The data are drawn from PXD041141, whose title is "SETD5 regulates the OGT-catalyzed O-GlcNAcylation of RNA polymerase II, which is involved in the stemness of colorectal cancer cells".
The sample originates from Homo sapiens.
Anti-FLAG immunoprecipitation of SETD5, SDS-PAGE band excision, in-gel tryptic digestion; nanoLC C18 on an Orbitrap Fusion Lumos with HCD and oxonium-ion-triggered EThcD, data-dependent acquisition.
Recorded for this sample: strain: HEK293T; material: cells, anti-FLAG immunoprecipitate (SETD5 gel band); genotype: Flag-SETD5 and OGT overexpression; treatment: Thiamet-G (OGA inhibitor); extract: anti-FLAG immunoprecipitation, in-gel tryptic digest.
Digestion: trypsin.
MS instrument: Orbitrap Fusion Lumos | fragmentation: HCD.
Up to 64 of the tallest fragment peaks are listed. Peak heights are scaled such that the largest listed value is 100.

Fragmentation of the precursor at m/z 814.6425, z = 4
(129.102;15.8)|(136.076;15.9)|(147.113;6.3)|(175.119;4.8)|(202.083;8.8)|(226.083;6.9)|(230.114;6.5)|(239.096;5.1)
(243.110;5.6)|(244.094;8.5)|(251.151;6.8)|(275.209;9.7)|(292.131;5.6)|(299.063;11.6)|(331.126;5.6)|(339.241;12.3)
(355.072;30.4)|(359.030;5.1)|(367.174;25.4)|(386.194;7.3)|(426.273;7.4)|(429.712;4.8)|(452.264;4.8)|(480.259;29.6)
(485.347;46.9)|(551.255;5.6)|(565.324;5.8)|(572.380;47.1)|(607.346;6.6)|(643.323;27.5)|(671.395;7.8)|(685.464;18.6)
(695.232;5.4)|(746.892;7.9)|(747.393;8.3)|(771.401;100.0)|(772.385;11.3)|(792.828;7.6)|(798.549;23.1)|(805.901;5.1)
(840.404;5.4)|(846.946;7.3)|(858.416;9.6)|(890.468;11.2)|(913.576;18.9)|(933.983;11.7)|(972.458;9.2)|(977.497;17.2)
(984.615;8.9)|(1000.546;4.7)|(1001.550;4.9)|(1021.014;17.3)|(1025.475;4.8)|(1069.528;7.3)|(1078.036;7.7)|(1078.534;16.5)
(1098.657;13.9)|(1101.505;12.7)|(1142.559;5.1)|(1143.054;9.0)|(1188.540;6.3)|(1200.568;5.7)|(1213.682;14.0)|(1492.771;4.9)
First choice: TQHLYQSNENSSSSSIC[Trioxidation]KDNADLLSPLKK
P(correct): 85%
Other contenders: none found
Modifications: trioxidation on C17 | Molecular formula: C134H219N39O53S | Backbone bonds with an ion: 25 of 28 | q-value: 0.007 | Species: Homo sapiens
Peaks accounted for: y1 (147.113) | y2 (275.209) | y4 (485.347) | y5 (572.380) | y6 (685.464) | y7 (798.549) | y8 (913.576) | y9 (984.615) | y10 (1098.657) | y11 (1213.682) | y11 2+ (607.346) | y12 2+ (671.395) | y13 (1492.771) | y13 2+ (746.892) | y15 2+ (846.946) | y16 2+ (890.468) | y17 2+ (933.983) | y18 2+ (977.497) | y19 2+ (1021.014) | y20 2+ (1078.036) | y21 2+ (1142.559) | b2 (230.114) | b3 (367.174) | b4 (480.259) | b5 (643.323) | b6 2+ (386.194) | b7 (858.416) | b7 2+ (429.712) | b8 (972.458) | b9 (1101.505) | b9 2+ (551.255) | y1-H2O (129.102) | y20-NH3 2+ (1069.528) | b7-H2O (840.404) | a4 (452.264) | int. SN (202.083) | int. NE-H2O (226.083) | int. NE (244.094) | int. HL (251.151) | int. YQ (292.131) | int. SNE (331.126) | int. PLK (339.241) | int. SPLK (426.273) | Y immonium (136.076) | y13 2+ iso1 (747.393) | y20 2+ iso1 (1078.534) | y21 2+ iso1 (1143.054)